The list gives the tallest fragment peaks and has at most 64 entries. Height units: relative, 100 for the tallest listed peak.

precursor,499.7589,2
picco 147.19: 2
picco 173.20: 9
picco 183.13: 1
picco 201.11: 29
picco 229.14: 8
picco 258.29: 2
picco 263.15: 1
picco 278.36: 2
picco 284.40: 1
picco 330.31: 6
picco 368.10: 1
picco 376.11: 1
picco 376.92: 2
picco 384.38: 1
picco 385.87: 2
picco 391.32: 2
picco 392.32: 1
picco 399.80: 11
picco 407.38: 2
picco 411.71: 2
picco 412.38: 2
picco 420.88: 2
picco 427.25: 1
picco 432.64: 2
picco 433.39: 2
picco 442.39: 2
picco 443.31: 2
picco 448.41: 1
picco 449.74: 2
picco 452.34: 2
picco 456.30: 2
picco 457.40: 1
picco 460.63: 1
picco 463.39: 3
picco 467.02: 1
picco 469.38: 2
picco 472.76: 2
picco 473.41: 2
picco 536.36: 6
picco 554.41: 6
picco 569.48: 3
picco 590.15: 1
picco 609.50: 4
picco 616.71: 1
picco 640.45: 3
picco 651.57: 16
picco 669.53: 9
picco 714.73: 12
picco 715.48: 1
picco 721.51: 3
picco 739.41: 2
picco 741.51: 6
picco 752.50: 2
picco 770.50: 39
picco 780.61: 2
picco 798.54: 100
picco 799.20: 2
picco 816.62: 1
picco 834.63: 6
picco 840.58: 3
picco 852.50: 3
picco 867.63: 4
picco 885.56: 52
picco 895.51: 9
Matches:
1. LSD(cam)LTQHK (speculative, 25%)
2. LSDLTQH(cam)K (speculative, 10%)
The peaks do not settle the modification site.
Measured neutral mass: 997.503 Da
Matched peaks for the first candidate:
- 147.19: y1
- 173.20: a2
- 201.11: b2
- 399.80: y6++
- 569.48: b5-H2O
- 609.50: y5-NH3
- 798.54: y6
- 834.63: b7-H2O
- 852.50: b7
- 867.63: y7-H2O
- 885.56: y7

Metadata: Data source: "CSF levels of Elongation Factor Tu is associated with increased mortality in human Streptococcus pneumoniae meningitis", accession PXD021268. Species of origin: Homo sapiens. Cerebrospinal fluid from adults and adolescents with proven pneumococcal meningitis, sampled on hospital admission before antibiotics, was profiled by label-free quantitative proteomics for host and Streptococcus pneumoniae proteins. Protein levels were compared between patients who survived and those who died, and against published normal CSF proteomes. Sample details: material: cerebrospinal fluid; clinical group: pneumococcal meningitis; time: hospital admission, before antibiotics. Protease: trypsin. Precursors were fragmented using CID; instrument: LTQ Orbitrap. Fragments were measured at unit resolution, so match them within 0.5 m/z.